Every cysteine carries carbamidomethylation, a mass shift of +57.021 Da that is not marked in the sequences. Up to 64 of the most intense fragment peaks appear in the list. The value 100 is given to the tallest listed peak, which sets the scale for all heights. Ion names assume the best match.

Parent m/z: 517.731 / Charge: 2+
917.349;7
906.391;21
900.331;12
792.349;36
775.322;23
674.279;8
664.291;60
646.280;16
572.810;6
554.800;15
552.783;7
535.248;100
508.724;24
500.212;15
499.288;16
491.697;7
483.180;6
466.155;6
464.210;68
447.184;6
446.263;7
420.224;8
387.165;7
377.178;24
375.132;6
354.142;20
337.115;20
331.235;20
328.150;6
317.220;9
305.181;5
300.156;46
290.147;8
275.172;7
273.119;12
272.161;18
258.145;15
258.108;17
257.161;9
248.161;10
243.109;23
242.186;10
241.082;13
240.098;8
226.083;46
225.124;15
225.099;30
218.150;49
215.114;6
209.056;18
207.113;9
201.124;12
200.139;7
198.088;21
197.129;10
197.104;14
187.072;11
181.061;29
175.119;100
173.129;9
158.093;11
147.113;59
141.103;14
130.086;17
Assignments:
* 175.119 = y1 +R
* 290.147 = y2 +D
* 377.178 = y3 +S
* 464.210 = y4 +S
* 535.248 = y5 +A
* 664.291 = y6 +E
* 792.349 = y7 +Q
* 906.391 = y8 +N
* 243.109 = b2 +QN
* 500.212 = b4 +QE
* 158.093 = y1-NH3
* 273.119 = y2-NH3
* 447.184 = y4-NH3
* 646.280 = y6-H2O
* 775.322 = y7-NH3
* 225.099 = b2-H2O
* 226.083 = b2-NH3
* 354.142 = b3-NH3
* 483.180 = b4-NH3
* 215.114 = a2
* 508.724 = p-H2O^2
* 240.098 = int. QE-H2O
* 258.108 = int. QE
Proposed sequence: QNQEASSDR, probability 99%
Modifications: none | Formula: C38H63N15O19 | Cleavages seen: 8 of 8 | Order not shown by the fragments: none

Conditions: organism=Homo sapiens. Conditions of this sample: clinical group: histologically normal; time: fetal; material: gut; extract: SDS-PAGE gel protein fractionation; method: gel fractionation, LTQ Orbitrap Velos; fraction: 11. Cleaved with trypsin. Fragmentation technique: HCD.